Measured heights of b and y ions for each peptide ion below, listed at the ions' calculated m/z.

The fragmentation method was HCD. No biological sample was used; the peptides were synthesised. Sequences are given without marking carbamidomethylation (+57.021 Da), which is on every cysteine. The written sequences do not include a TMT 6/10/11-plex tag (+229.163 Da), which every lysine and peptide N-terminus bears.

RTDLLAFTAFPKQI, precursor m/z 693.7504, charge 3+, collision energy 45
132.102	2	y1
193.639	1	b1^2+
244.163	2	b2^2+
260.160	1	y2
301.677	100	b3^2+
358.219	21	b4^2+
414.761	40	b5^2+
450.279	52	b6^2+
487.319	2	b2
523.813	22	b7^2+
574.337	8	b8^2+
602.346	25	b3
609.856	3	b9^2+
617.418	17	y3
714.471	56	y4
828.514	15	b5
861.540	8	y5
899.551	20	b6
932.577	3	y6
1033.624	2	y7
1046.620	4	b7
1147.667	3	b8
1218.704	2	b9

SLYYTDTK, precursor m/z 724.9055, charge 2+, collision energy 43
317.202	100	b1
376.276	28	y1
430.286	69	b2
477.323	73	y2
592.350	16	y3
593.350	47	b3
693.398	16	y4
756.413	12	b4
856.461	12	y5
857.461	7	b5
972.488	14	b6
1019.525	6	y6
1073.535	2	b7
1132.609	3	y7

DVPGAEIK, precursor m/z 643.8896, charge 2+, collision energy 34
345.197	90	b1
376.276	33	y1
422.260	8	y6^2+
444.266	90	b2
471.795	3	y7^2+
489.360	22	y2
541.318	5	b3
598.340	4	b4
618.402	9	y3
669.377	7	b5
689.440	6	y4
746.461	9	y5
798.419	16	b6
843.514	100	y6
911.504	7	b7
942.582	14	y7

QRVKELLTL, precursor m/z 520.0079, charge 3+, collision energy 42
132.102	61	y1
233.150	94	y2
257.669	24	b2^2+
485.832	6	b4^2+
514.330	64	b2
550.353	100	b5^2+
600.898	6	y8^2+
606.895	76	b6^2+
613.398	36	b3
663.437	30	b7^2+

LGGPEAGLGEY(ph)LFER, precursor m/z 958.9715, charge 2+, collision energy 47
175.119	100	y1
304.162	19	y2
343.254	76	b1
400.276	43	b2
451.230	14	y3
457.297	45	b3
554.350	4	b4
564.314	12	y4
683.393	46	b5
754.430	24	b6
807.344	7	y5
811.451	47	b7
924.535	7	b8
981.557	12	b9
993.408	7	y7
1110.599	11	b10

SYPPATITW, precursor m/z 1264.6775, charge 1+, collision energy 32
306.145	2	y2
317.202	25	b1
480.266	83	b2
577.318	16	b3
674.371	2	b4
688.366	5	y6
745.408	21	b5
785.419	100	y7
846.456	38	b6
948.483	6	y8
959.540	23	b7
1060.588	18	b8

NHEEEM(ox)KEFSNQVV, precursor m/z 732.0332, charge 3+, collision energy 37
118.086	14	y1
217.155	27	y2
241.140	24	b2^2+
305.661	86	b3^2+
344.213	55	b1
345.213	6	y3
370.182	98	b4^2+
434.704	100	b5^2+
481.272	95	b2
508.221	42	b6^2+
610.315	56	b3
686.850	33	b7^2+
728.371	12	y10^2+
739.357	30	b4
751.372	65	b8^2+
792.892	32	y11^2+
824.906	39	b9^2+
868.400	44	b5
925.443	73	b11^2+
925.943	62	y13^2+
989.472	27	b12^2+

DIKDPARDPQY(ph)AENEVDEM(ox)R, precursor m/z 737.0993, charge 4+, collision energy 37
175.119	9	y1
322.154	6	y2
345.197	7	b1
408.273	3	b3^2+
418.924	3	b7^3+
451.197	6	y3
457.266	37	b8^3+
458.281	2	b2
465.787	100	b4^2+
514.313	1	b5^2+
532.303	6	b10^3+
549.832	3	b6^2+
566.224	4	y4
613.313	10	b11^3+
636.992	7	b12^3+
665.292	3	y5
680.006	9	b13^3+
685.396	10	b8^2+
718.021	9	b14^3+
761.035	8	b15^3+
794.058	2	b16^3+
797.951	2	b10^2+
832.400	7	b17^3+
908.378	3	y7
919.466	2	b11^2+
924.426	1	b19^3+
930.566	3	b4
954.985	1	b12^2+
1008.412	3	y16^2+
1019.506	2	b13^2+
1076.527	2	b14^2+
1108.458	2	y9
1576.599	1	y12